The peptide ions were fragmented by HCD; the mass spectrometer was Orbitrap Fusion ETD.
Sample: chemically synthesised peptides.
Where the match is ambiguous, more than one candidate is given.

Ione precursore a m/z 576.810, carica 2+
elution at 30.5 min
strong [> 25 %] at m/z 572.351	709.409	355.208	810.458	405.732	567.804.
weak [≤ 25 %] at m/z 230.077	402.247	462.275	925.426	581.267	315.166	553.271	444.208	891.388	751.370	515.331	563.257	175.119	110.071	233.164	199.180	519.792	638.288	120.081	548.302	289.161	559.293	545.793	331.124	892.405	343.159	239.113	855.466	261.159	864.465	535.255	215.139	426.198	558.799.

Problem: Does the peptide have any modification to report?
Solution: No, there is none to report.

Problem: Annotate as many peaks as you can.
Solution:
- y1+ +R, 175.119
- y2+ +N, 289.161
- y3+ +I, 402.247
- y4+ +I, 515.331
- y5+ +G, 572.351
- y6+ +H, 709.409
- y6++, 355.208
- y7+ +T, 810.458
- y7++, 405.732
- y8++ +L, 462.275
- y9++ +D, 519.792
- y10++ +G, 548.302
- b3+ +GGD, 230.077
- b4+ +L, 343.159
- b5+ +T, 444.208
- b6+ +H, 581.267
- b7+ +G, 638.288
- b8+ +I, 751.370
- b9+ +I, 864.465
- b5-H2O+, 426.198
- b6-H2O+, 563.257
- a4+, 315.166
- a6+, 553.271
- precursor-H2O++, 567.804
- internal-LT, 215.139
- internal-TH, 239.113
- H immonium, 110.071

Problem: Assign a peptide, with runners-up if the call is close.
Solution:
  GGDLTHGIINR, near certain

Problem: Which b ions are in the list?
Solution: b3, b4, b5, b6, b7, b8 and b9.

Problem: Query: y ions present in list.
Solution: y1, y2, y3, y4, y5, y6, y7, y8, y9 and y10.